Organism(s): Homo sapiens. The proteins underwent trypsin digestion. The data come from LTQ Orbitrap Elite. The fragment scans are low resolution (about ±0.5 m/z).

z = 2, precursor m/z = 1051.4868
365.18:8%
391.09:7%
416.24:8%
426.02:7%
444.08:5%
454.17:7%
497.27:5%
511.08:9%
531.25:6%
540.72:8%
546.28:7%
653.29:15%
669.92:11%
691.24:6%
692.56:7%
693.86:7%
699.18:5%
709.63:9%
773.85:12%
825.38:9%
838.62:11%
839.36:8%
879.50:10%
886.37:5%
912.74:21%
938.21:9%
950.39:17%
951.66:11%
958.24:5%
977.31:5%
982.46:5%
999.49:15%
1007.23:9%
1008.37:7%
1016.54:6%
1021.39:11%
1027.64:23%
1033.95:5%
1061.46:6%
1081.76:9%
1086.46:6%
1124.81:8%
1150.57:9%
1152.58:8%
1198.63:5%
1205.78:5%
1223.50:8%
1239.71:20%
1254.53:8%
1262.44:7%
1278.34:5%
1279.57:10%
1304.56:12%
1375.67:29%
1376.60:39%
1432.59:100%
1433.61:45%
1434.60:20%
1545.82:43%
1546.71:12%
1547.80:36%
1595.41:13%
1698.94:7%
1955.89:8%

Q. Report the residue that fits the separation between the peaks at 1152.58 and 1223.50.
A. The residue matching the gap of 70.92 is alanine (A), residue mass 71.04.

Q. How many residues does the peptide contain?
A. 20 residues.

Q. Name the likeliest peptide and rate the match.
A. {"EGQEILGPEAQADEAGC[Carbamidomethyl]TVK": 0.99}

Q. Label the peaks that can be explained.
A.
a4	416.24
b4-H2O	426.02
b4	444.08
y5-H2O	546.28
b6-NH3	653.29
a7	699.18
y15++	773.85
y8	879.50
y9	950.39
y10-NH3	1061.46
b11	1152.58
b12	1223.50
y12	1278.34
y13	1375.67
y14	1432.59
y14 M+1	1433.61
y15	1545.82
y15 M+1	1546.71

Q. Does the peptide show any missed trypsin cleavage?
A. Zero missed sites.

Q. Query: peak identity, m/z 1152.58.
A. The peak at m/z 1152.58 is the ion b11, which here means the first 11 residues (EGQEILGPEAQ), charge 1+.

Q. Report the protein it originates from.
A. Zinc finger E-box-binding homeobox 1 (ZEB1, P37275), residues 89 to 108.

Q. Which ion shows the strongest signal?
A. You are looking at y14 at m/z 1432.59, which corresponds to the last 14 residues (GPEAQADEAGCTVK), charge 1+.